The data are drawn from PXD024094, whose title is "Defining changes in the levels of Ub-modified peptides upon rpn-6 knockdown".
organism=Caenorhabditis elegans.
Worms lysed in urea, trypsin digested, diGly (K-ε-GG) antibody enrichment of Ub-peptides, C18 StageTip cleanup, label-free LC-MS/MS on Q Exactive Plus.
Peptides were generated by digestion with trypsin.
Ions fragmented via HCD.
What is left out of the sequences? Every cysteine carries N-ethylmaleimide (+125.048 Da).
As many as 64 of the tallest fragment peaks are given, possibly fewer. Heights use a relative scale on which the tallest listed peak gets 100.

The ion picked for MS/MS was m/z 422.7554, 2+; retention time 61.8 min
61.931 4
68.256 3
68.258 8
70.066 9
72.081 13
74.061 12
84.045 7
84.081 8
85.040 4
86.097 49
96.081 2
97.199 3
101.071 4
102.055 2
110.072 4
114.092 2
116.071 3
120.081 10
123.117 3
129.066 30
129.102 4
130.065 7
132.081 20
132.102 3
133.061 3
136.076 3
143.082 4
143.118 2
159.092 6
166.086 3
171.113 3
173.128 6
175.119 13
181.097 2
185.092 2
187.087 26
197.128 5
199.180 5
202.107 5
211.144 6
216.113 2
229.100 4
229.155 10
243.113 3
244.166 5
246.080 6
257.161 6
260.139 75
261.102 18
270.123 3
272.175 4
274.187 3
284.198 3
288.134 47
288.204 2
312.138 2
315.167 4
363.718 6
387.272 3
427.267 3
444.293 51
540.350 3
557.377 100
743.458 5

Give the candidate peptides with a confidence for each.
TWIGLVR
Certainty: 99%
Alternatives: none

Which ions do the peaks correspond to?
72.081: imm. V
74.061: a1
86.097: imm. L/I
143.118: internal-IG-CO
159.092: imm. W
171.113: internal-IG
175.119: y1
257.161: y2-NH3
260.139: a2
270.123: b2-H2O
274.187: y2
284.198: internal-IGL
288.134: b2
363.718: y6-NH3^2
387.272: y3
427.267: y4-NH3
444.293: y4
540.350: y5-NH3
557.377: y5
743.458: y6

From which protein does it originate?
C-type lectin domain-containing protein (clec-266, H2KZ07), residues 151 to 157.

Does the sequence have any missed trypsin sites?
The peptide contains none.